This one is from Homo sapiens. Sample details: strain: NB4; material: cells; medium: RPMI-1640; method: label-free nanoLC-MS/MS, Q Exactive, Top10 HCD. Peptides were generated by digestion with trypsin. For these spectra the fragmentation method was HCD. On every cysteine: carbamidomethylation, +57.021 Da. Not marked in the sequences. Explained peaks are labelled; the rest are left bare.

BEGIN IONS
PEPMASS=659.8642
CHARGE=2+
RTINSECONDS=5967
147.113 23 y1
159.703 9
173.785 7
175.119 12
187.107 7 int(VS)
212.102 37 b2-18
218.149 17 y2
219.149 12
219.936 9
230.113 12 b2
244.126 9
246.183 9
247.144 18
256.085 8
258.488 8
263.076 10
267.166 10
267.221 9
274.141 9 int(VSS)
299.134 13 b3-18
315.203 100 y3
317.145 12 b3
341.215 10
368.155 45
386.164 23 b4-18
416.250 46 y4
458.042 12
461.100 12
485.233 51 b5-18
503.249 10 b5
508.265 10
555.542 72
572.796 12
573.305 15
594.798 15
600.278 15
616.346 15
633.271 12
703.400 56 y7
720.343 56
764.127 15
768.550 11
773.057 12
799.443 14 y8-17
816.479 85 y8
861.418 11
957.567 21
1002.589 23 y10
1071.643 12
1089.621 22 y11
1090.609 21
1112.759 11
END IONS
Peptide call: (carb)-SVSSVLSSLTPAK
Confidence: 0.99
Elemental formula: C56H99N15O21
Precursor mass error: -0.1 ppm
Explained intensity: 51%
Bond coverage: 8 of 12
Measured neutral mass: 1317.714 Da
Residues the ladder does not order: S1-V2, S4-V5, S7-L9